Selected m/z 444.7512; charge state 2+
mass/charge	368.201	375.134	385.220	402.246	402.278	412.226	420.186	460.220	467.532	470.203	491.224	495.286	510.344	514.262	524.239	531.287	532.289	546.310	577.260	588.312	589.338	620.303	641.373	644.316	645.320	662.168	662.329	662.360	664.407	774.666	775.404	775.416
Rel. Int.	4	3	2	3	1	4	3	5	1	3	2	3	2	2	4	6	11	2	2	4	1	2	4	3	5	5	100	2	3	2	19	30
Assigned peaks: y3 = 402.246, y4 = 531.287, y5 = 662.329, y6 = 775.416, y3-NH3 = 385.220, y4-NH3 = 514.262, y5-H2O = 644.316, internal-MEN = 375.134
Best candidate: ILMENIR, probability 0.99
Modified residues: none
Formula: C38H69N11O11S
Calculated monoisotopic mass: 887.4899 Da
Precursor error: -2.3 ppm
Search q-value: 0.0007
Observed mass: 887.488 Da

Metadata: The sample analysed here came from Flavobacterium johnsoniae. Experimental condition: medium: CYE medium. Proteins were cut into peptides with trypsin. Analysis was carried out on timsTOF Pro.